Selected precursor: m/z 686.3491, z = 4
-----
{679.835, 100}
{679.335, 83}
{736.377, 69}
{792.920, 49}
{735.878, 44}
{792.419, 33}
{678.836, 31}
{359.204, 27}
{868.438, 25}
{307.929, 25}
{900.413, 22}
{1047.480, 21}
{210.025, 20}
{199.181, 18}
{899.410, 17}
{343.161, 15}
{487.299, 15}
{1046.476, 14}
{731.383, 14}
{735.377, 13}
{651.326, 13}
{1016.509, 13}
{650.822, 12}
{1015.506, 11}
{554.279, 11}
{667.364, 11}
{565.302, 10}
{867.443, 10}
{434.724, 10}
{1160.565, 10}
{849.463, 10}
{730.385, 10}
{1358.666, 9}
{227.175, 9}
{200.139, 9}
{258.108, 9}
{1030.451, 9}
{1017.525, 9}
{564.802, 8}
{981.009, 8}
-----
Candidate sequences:
* LAQENEVDFILLGGDLFHEN(+0.98)KPSR [probable]
Species: Homo sapiens | Neutral mass: 2741.367 Da | Stretches of unproven order: L1-D8, G14-D15, E19-N20, P22-R24
Assigned peaks: 679.835 y12²⁺ iso1, 679.335 y12²⁺, 736.377 y13²⁺ iso1, 792.920 y14²⁺ iso1, 735.878 y13²⁺, 792.419 y14²⁺, 359.204 y3, 868.438 y7, 899.410 b8, 487.299 y4, 1046.476 b9, 731.383 y6, 651.326 y11²⁺ iso1, 1016.509 y8 iso1, 650.822 y11²⁺, 1015.506 y8, 565.302 y9²⁺ iso1, 434.724 y7²⁺, 564.802 y9²⁺

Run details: Biological source: Homo sapiens. MRN (Expi293F) with 80 bp dsDNA, ATP and ATM crosslinked with BS3, SDS-PAGE, in-gel trypsin digestion, C18 StageTips; EASY-nLC 1200 55 cm C18 column, Orbitrap Exploris 480 DDA top10, stepped HCD; xiSEARCH crosslink search. Recorded for this sample: material: purified recombinant MRN complex with ATM and DNA; strain: Expi293F (expression host); treatment: BS3 crosslinking with 80 bp dsDNA, ATP and ATM; extract: in-gel trypsin digest. Proteolysis was carried out with trypsin. Instrument = Orbitrap Exploris 480. Multiply charged fragments may be listed at their singly charged m/z, since the data were charge-deconvoluted.